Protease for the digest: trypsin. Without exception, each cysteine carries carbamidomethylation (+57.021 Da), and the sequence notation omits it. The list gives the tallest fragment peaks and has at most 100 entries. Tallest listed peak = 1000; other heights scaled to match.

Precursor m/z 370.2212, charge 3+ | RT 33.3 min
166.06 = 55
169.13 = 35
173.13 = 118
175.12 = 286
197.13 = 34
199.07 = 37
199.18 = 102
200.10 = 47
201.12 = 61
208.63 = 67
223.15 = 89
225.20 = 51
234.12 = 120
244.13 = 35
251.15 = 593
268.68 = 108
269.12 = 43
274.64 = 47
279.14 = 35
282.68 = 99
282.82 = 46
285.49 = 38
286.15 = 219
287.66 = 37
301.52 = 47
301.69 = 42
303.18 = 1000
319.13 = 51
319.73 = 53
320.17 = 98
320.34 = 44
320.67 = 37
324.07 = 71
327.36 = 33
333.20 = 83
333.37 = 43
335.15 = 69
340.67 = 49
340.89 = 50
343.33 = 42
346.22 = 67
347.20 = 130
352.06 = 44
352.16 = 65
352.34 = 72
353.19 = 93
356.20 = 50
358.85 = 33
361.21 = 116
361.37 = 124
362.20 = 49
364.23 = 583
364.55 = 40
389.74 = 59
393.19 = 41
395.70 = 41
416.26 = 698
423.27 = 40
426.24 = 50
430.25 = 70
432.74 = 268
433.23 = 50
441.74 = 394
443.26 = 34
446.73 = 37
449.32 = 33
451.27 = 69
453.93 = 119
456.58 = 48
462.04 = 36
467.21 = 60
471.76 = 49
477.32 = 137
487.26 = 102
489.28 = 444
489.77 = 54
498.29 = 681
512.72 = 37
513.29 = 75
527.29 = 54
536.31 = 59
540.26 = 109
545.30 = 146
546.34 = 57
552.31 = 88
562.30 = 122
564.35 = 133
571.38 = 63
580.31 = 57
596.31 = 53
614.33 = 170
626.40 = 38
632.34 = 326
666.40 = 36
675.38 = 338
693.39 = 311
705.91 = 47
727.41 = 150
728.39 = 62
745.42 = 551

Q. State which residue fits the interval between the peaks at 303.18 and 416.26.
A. The match is leucine or isoleucine (L/I): gap 113.08, residue mass 113.08.

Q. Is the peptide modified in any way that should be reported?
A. None to report.

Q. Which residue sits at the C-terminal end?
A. Arginine (R).

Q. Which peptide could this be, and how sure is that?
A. LLHLSELQR
Certainty: confident
Could also be: none found

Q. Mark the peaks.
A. 173.13 LS-CO internal; 175.12 y1; 199.18 a2; 201.12 LS internal; 208.63 y3^2; 223.15 LH-CO internal; 251.15 LH internal; 282.68 b5^2; 286.15 y2-NH3; 303.18 y2; 346.22 b3-H2O; 347.20 b6^2; 364.23 b3; 416.26 y3; 432.74 y7-H2O^2; 433.23 y7-NH3^2; 441.74 y7^2; 449.32 a4; 451.27 LHLS internal; 477.32 b4; 489.28 y8-H2O^2; 489.77 y8-NH3^2; 498.29 y8^2; 527.29 y4-H2O; 545.30 y4; 546.34 b5-H2O; 564.35 b5; 614.33 y5-H2O; 632.34 y5; 675.38 b6-H2O; 693.39 b6; 727.41 y6-H2O; 728.39 y6-NH3; 745.42 y6

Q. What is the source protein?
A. RNA pseudouridine synthase superfamily protein (TGME49_306660, S8EVM2), residues 5432 to 5440 (other genes whose proteins hold it: 1).

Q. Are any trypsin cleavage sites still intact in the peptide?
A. None were missed.

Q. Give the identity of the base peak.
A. What appears at m/z 303.18 is y2, namely the last 2 residues (QR), charge 1+.

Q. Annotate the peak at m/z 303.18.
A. Peak m/z 303.18 -> y2: the last 2 residues (QR), charge 1+.